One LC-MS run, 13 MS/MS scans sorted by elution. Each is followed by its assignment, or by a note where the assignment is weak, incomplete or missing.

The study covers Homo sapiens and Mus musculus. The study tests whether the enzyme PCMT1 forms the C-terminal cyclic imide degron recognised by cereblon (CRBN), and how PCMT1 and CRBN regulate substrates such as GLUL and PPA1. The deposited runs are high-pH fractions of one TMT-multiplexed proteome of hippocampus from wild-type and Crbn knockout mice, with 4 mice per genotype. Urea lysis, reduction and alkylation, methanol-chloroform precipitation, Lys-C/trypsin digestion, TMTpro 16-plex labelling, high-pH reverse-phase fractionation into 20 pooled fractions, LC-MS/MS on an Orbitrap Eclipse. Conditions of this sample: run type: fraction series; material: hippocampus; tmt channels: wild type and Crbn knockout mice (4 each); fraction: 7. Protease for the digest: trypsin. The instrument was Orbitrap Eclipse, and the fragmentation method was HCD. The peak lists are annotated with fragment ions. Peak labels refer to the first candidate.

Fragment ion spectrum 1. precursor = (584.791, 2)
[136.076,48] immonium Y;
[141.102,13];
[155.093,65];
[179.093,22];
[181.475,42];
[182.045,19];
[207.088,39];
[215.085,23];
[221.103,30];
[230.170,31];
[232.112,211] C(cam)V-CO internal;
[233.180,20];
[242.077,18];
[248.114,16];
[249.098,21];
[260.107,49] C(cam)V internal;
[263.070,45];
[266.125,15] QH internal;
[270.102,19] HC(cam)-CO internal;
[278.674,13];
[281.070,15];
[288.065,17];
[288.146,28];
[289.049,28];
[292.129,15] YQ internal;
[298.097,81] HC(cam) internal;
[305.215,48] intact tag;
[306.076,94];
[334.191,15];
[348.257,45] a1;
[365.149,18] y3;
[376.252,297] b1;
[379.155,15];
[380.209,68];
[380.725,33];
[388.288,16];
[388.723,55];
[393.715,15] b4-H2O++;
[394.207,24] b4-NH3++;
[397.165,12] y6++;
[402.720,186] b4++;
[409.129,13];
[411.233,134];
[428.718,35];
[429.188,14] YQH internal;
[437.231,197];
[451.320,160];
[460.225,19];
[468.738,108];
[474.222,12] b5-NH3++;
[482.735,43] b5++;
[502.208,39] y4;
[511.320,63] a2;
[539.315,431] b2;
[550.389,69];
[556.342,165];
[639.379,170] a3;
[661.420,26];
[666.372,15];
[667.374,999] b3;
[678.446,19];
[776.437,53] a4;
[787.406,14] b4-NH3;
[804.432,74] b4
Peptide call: (tmtpro)-AYQHC(cam)VS - strong
Order not shown by the fragments: V6-S7

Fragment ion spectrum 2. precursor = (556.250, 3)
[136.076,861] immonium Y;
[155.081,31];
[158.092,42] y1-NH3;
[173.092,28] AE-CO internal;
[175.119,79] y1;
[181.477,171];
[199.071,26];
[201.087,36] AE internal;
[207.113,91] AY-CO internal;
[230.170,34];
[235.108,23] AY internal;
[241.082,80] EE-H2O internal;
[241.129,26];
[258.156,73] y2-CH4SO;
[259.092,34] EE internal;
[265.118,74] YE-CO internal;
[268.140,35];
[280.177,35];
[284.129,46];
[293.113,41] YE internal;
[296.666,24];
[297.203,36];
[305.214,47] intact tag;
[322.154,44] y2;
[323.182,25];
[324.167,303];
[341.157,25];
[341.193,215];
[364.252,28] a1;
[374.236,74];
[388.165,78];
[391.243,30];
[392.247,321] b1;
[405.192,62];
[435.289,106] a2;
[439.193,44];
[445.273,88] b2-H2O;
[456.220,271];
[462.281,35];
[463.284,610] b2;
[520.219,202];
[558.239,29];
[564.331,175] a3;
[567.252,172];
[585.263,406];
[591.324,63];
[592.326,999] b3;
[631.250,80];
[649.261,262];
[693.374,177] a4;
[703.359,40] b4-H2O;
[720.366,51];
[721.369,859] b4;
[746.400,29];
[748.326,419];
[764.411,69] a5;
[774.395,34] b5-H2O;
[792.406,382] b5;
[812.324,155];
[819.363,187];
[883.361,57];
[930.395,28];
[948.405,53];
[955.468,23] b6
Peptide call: (tmtpro)-SAEEAYEEMM(ox)R selected as M+1 - moderate; else (tmtpro)-SAEEAYEEM(ox)MR selected as M+1 - very weak
The doubt is over which residue is modified.

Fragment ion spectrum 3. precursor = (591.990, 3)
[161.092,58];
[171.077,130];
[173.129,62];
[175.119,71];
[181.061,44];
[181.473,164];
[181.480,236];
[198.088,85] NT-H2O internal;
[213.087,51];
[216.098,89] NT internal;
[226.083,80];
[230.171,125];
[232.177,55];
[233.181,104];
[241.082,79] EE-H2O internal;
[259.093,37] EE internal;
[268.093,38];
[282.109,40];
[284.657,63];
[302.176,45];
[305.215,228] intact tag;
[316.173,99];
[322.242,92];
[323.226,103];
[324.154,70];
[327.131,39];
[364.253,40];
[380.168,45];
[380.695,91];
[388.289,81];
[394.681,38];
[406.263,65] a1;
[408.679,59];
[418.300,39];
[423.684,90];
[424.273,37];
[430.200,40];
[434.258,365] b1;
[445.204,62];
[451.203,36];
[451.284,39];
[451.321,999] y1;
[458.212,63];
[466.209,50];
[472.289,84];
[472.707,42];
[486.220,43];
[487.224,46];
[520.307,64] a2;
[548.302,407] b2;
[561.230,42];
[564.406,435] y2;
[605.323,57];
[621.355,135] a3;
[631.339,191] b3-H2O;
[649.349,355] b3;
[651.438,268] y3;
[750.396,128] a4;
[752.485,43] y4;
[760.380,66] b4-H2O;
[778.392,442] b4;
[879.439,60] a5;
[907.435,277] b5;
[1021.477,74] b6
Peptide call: (tmtpro)-ENTEENTSLK(tmtpro) selected as M+1 - very strong
Order not shown by the fragments: none

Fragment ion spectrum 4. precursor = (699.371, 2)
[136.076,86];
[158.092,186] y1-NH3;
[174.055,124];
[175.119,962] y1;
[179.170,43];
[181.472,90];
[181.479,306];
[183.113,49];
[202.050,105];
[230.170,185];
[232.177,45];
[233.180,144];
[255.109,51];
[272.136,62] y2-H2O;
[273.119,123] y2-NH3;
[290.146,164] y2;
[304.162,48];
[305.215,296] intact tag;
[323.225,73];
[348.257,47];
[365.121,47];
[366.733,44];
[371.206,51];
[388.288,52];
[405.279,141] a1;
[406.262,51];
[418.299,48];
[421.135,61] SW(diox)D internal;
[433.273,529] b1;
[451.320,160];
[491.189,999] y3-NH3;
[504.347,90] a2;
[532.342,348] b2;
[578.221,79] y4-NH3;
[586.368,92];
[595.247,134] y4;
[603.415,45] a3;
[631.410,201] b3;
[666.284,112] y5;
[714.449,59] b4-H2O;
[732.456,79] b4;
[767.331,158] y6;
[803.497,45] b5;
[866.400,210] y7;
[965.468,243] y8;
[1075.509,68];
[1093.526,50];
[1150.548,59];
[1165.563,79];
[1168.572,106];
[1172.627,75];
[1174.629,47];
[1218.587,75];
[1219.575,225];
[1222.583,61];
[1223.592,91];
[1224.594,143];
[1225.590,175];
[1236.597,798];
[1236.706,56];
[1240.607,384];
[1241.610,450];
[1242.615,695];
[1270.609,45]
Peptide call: (tmtpro)-QVVTASW(diox)DR - strong
Order not shown by the fragments: S6-W7

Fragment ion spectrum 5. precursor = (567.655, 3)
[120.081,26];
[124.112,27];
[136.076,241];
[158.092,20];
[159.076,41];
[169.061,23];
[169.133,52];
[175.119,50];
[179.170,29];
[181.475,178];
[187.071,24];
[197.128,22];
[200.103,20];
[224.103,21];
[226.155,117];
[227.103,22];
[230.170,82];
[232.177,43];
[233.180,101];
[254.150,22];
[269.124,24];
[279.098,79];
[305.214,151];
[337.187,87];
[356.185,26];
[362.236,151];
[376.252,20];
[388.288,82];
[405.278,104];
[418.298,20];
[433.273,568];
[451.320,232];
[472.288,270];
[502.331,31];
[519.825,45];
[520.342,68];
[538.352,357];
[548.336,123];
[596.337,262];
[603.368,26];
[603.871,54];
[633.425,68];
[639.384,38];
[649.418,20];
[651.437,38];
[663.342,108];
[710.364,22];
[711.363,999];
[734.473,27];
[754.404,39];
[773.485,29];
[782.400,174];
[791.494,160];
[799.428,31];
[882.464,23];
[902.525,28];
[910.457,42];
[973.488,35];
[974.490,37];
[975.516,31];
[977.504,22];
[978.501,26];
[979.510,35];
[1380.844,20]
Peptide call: not identified

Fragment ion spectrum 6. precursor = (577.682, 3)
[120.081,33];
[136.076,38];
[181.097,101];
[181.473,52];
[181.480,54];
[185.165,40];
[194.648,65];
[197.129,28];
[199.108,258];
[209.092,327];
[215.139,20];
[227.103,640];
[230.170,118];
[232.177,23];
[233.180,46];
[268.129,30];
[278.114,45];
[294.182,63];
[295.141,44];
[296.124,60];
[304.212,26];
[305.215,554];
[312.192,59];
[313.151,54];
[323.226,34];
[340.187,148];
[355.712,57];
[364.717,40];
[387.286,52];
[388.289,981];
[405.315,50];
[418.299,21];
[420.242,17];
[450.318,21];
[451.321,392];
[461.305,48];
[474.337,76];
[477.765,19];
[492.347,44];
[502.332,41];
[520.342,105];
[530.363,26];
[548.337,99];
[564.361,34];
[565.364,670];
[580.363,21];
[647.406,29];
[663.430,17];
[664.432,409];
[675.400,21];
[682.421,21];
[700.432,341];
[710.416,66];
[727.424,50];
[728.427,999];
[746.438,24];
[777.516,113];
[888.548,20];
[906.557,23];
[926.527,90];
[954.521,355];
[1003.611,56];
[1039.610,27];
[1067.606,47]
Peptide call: unassigned

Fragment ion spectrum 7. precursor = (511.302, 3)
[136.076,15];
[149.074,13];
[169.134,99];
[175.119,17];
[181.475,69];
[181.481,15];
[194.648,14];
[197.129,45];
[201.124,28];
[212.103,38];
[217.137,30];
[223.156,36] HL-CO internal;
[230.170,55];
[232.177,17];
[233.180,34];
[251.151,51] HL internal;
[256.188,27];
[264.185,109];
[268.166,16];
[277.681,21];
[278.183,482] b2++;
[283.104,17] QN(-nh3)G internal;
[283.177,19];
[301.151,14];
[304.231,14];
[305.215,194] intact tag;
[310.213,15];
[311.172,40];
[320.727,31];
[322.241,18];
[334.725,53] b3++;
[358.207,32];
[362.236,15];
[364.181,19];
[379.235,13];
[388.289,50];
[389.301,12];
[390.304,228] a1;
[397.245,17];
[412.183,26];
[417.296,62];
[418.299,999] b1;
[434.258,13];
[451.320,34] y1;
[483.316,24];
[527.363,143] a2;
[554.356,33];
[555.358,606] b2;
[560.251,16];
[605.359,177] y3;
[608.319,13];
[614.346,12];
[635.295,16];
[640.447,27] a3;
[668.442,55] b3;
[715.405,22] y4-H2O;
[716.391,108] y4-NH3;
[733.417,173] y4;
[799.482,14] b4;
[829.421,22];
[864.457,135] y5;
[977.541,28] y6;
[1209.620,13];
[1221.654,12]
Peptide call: (tmtpro)-IHLMQN(-nh3)GK(tmtpro) - moderate

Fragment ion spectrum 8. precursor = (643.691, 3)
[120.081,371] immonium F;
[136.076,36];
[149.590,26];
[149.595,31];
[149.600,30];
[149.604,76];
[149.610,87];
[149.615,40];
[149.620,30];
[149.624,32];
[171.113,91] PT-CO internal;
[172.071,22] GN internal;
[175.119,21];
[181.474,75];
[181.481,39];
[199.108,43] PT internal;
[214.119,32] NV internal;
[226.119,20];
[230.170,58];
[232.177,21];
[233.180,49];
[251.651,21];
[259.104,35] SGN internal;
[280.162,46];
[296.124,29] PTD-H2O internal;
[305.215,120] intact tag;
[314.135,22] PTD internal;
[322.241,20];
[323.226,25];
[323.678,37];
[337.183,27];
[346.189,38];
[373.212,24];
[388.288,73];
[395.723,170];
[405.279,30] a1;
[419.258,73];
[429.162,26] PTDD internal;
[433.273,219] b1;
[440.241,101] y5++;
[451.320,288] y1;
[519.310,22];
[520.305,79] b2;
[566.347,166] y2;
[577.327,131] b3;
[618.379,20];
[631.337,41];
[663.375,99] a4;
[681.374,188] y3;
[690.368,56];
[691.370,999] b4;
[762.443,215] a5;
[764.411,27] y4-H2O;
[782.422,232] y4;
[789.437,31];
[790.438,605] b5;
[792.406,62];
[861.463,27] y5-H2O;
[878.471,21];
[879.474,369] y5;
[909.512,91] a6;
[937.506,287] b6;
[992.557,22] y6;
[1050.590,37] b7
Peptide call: (tmtpro)-QSGNVFLPTDDK(tmtpro) - very strong
Order not shown by the fragments: none

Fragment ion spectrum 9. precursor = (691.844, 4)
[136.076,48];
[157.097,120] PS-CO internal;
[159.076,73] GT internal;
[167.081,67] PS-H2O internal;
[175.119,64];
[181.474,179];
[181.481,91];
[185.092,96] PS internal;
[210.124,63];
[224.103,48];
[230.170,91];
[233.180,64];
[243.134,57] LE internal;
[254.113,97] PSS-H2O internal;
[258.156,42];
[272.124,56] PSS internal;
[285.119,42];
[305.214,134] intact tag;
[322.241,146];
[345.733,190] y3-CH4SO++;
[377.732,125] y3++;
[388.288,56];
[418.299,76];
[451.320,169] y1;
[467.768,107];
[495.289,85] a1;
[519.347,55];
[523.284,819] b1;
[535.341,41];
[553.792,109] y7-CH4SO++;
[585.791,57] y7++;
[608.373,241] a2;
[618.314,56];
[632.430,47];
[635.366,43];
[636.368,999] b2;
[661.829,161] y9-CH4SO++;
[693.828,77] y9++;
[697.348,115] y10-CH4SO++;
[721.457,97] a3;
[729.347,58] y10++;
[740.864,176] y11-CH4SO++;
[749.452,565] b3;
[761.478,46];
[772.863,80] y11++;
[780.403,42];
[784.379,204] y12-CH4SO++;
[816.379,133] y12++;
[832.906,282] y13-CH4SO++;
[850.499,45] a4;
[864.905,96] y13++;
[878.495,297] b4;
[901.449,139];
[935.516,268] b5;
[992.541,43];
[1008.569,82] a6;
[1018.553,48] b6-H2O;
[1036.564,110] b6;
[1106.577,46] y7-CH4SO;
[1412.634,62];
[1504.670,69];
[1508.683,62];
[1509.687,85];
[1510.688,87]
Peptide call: (tmtpro)-W(diox)LLEGTPSSASEGDEDM(ox)RK(tmtpro) - strong
Order not shown by the fragments: S11-E12, G13-D16, M17-R18

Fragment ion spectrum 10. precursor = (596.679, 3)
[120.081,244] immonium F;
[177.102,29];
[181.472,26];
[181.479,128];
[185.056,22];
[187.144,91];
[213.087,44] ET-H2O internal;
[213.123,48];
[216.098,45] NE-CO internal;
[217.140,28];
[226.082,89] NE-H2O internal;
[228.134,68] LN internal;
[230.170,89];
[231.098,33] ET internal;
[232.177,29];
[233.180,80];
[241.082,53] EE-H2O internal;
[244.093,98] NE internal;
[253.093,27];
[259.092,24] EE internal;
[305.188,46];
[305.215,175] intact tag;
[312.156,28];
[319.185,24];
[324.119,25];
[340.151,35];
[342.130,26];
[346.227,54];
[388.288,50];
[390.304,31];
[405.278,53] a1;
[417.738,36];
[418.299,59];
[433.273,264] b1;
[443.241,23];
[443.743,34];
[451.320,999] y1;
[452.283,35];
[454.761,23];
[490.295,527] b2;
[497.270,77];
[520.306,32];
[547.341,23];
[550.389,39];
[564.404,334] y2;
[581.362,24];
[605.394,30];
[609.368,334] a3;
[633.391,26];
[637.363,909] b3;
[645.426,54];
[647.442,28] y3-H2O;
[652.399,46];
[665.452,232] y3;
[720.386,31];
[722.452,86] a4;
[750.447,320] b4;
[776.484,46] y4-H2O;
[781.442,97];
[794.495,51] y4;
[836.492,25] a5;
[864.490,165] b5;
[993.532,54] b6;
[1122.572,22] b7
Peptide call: (tmtpro)-QGFLNEETLK(tmtpro) selected as M+1 - very strong
Order not shown by the fragments: none

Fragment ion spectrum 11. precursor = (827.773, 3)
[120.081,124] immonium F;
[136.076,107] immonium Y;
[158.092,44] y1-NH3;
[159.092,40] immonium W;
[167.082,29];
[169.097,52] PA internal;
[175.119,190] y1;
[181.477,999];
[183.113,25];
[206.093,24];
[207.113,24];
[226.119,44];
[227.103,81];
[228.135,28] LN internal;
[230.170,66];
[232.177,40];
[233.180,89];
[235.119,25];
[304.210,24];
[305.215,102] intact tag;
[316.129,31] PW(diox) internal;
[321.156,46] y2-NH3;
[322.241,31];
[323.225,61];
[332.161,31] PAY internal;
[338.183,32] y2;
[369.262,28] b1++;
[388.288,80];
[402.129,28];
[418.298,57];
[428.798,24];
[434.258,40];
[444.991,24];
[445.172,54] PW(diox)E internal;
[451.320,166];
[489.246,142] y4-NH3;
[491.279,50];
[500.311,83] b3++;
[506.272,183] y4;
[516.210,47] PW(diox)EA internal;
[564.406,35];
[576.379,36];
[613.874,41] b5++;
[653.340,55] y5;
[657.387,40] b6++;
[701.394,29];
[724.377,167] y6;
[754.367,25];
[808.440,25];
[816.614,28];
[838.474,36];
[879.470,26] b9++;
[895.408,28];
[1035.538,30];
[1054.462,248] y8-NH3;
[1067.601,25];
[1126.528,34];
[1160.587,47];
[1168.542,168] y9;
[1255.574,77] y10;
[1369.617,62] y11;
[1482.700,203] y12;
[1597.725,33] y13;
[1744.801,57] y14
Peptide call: (tmtpro)-K(tmtpro)FDLNSPW(diox)EAFPAYR - strong
Order not shown by the fragments: P7-E9, P12-A13

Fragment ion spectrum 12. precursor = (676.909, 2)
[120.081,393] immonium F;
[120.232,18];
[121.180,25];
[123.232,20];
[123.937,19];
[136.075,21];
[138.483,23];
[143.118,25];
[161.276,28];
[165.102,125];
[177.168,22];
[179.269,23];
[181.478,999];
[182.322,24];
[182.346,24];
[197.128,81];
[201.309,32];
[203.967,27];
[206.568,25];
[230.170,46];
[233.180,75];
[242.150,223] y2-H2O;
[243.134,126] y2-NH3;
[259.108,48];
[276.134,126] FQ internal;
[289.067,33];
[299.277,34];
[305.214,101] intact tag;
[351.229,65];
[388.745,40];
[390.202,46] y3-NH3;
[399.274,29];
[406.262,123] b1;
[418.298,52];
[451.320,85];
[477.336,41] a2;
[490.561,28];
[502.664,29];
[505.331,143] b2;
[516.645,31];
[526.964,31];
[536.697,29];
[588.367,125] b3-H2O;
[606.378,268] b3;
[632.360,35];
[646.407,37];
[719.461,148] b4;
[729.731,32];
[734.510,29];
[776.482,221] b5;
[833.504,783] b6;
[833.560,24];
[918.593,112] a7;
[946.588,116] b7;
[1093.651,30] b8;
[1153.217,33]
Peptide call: (tmtpro)-TVTLGGIFQL - very strong
Order not shown by the fragments: Q9-L10

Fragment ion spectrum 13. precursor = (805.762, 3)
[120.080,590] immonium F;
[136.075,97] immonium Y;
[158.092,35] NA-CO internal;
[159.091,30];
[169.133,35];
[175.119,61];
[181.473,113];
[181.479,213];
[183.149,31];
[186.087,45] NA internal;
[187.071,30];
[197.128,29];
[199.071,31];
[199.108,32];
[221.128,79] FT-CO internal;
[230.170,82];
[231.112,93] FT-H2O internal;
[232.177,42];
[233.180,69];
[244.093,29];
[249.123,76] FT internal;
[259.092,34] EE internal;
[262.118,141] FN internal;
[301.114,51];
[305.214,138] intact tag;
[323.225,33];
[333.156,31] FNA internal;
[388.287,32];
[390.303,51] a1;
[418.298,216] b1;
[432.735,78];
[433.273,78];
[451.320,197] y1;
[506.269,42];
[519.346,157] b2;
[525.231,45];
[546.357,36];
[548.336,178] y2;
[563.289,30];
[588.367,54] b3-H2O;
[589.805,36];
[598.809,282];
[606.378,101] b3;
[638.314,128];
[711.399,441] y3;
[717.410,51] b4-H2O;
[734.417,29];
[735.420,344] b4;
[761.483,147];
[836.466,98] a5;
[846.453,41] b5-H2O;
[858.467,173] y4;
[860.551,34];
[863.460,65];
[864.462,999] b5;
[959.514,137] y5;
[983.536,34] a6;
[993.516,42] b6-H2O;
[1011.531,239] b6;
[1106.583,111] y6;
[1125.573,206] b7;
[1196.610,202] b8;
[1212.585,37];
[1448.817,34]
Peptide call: (tmtpro)-LTSEEFNAIFTFYD(-h2o)K(tmtpro) - strong
Order not shown by the fragments: none